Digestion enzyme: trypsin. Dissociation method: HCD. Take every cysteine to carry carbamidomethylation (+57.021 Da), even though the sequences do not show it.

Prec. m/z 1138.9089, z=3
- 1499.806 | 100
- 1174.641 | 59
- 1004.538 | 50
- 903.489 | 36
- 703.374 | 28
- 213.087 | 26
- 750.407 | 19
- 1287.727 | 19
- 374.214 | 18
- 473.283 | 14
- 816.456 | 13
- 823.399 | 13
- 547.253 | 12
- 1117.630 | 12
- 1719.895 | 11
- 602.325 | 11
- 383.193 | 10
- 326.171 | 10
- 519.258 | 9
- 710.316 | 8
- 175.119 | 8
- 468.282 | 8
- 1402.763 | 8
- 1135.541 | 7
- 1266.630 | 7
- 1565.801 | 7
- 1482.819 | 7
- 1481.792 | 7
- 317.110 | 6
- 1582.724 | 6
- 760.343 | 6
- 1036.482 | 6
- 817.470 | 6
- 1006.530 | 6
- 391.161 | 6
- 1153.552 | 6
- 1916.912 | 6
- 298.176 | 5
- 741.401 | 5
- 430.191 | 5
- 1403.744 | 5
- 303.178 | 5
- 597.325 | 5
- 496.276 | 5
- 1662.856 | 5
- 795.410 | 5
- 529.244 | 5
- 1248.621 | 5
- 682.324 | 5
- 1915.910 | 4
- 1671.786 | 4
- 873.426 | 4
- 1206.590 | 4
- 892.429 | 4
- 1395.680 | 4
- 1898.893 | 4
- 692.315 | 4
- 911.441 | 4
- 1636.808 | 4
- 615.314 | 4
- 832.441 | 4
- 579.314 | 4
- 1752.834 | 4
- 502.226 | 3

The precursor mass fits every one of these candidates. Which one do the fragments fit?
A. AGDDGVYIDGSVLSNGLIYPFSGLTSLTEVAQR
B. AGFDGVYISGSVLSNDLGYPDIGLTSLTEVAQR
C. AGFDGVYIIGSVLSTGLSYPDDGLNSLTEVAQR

Answer: B, AGFDGVYISGSVLSNDLGYPDIGLTSLTEVAQR.

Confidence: confident, 99%
Assigned peaks: 1499.81 -> y14+, 1174.64 -> y11+, 1004.54 -> y9+, 903.49 -> y8+, 703.37 -> y6+, 213.09 -> internal PD, 750.41 -> y14++, 1287.73 -> y12+, 374.21 -> y3+, 473.28 -> y4+, 816.46 -> y7+, 823.40 -> b8+, 547.25 -> b6+, 1117.63 -> y10+, 1719.90 -> y16+, 602.33 -> y5+, 383.19 -> internal PDIG, 326.17 -> internal PDI, 519.26 -> a6+, 710.32 -> b7+, 175.12 -> y1+, 1402.76 -> y13+, 1135.54 -> b12-H2O+, 1266.63 -> b13+, 1481.79 -> y14-H2O+, 317.11 -> internal SND, 1036.48 -> b11-H2O+, 391.16 -> b4+, 1153.55 -> b12+, 1916.91 -> b19+ isotope, 741.40 -> y14-H2O++, 430.19 -> internal LSND, 303.18 -> y2+, 597.33 -> internal PDIGLT, 496.28 -> internal PDIGL, 1662.86 -> y15+, 529.24 -> b6-H2O+, 1248.62 -> b13-H2O+, 682.32 -> a7+, 1915.91 -> b19+, 1898.89 -> b19-NH3+, 579.31 -> y11-NH3++, 1752.83 -> b18+